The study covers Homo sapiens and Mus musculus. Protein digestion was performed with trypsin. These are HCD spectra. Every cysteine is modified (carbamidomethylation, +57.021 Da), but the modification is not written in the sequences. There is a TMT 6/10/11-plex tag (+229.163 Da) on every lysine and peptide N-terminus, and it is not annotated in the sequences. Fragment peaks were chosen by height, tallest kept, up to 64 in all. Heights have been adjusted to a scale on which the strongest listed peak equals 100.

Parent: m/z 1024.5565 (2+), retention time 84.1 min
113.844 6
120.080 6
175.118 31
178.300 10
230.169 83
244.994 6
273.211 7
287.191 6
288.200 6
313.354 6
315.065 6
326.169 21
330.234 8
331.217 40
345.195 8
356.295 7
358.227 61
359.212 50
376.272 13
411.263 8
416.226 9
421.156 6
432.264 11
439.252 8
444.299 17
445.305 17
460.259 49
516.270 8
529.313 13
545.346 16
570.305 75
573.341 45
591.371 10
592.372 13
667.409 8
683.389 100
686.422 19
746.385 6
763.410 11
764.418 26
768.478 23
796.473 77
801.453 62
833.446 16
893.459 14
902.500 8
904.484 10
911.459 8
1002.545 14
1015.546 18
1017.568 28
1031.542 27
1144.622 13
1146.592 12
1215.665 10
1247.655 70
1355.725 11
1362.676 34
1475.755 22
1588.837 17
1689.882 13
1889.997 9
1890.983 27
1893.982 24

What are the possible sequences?
ETLLDTELASAAAGTSLR
Match probability: 99%

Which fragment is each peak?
{"intact tag": 230.169, "y(13)": 1247.655, "b(5)": 801.453, "b(1)": 359.212, "b(2)": 460.259, "b(3)": 573.341, "a(1)": 331.217, "y(14)": 1362.676, "y(1)": 175.118, "y(11)": 1017.568, "b(7)": 1031.542, "y(15)": 1475.755, "b(4)": 686.422, "prec-H2O 2+": 1015.546, "y(16)": 1588.837, "a(3)": 545.346, "y(9)": 833.446, "b(8)": 1144.622, "y(17)": 1689.882, "y(12)": 1146.592, "a(2)": 432.264, "b(11)-H2O": 1355.725, "b(9)": 1215.665, "y(10)": 904.484, "b(6)": 902.500, "y(5)-NH3": 516.270, "y(2)": 288.200}